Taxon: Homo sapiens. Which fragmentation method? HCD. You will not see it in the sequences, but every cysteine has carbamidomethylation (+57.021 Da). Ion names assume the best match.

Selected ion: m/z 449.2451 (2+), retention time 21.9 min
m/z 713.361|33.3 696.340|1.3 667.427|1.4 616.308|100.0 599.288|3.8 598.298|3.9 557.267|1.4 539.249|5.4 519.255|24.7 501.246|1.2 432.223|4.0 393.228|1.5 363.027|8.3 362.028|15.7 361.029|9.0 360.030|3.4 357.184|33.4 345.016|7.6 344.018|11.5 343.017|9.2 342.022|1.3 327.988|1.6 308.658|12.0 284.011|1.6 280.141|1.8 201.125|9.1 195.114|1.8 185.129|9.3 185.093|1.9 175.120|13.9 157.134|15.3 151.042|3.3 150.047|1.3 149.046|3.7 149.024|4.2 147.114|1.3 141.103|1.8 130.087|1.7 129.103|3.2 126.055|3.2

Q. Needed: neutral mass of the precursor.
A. 896.476 Da; that is (m/z − 1.00728) times 2.

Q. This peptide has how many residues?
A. 8 residues.

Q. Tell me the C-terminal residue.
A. Arginine (R).

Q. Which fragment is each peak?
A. 175.120 = y1; 432.223 = y3; 519.255 = y4; 616.308 = y5; 308.658 = y5++; 713.361 = y6; 357.184 = y6++; 185.129 = b2; 501.246 = y4-H2O; 598.298 = y5-H2O; 696.340 = y6-NH3; 157.134 = a2; 185.093 = int(PS); 195.114 = int(PP); 539.249 = int(PPSQE)

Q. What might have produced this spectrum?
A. IAPPSQER
Certainty: confident, 99%

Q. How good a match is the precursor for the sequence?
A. A theoretical m/z of 449.2431 puts the error at +4.5 ppm.

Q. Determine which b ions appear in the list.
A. b2.

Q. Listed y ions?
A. y1, y3, y4, y5 and y6.

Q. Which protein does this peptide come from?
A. Protein PALS1 (PALS1, Q8N3R9), residues 597 to 604.